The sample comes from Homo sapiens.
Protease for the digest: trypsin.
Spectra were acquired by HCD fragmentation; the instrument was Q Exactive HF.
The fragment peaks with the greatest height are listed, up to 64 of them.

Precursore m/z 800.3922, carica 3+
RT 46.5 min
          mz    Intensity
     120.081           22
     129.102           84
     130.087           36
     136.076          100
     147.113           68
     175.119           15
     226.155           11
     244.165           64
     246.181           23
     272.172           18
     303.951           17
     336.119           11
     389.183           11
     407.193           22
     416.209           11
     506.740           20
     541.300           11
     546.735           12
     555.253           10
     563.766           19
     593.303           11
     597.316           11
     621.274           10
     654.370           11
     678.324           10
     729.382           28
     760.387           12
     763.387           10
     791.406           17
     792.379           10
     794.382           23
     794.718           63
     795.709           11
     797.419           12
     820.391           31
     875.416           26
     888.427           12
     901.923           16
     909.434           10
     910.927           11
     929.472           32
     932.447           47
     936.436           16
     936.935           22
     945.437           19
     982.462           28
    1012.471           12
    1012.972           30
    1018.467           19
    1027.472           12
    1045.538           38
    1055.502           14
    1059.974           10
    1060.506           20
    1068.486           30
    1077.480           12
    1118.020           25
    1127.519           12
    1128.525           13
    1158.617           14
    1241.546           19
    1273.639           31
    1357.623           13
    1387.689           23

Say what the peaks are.
147.113 y1, 246.181 y2, 597.316 y5, 760.387 y6, 875.416 y7, 1012.471 y8, 506.740 y8++, 563.766 y9++, 1241.546 y10, 621.274 y10++, 932.447 b8, 1045.538 b9, 1158.617 b10, 1273.639 b11, 1387.689 b12, 820.391 b14++, 901.923 b15++, 945.437 b16++, 1077.480 b18++, 129.102 y1-H2O, 130.087 y1-NH3, 555.253 y9-NH3++, 936.436 b16-H2O++, 936.935 b16-NH3++, 1018.467 b17-NH3++, 1068.486 b18-H2O++, 1118.020 b19-H2O++, 794.382 prec-H2O+++, 794.718 prec-NH3+++, 120.081 imm(F), 136.076 imm(Y)

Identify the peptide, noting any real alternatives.
1. GEVVRDFEIIDNHDYSYTVK, 0.99

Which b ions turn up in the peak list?
b8, b9, b10, b11, b12, b14, b15, b16 and b18.

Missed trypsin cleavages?
missed=1; after R5.

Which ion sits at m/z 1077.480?
The ion at m/z 1077.480 is b18++, corresponding to the first 18 residues (GEVVRDFEIIDNHDYSYT), charge 2+.

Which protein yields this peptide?
Filamin-C (FLNC, Q14315), residues 912 to 931.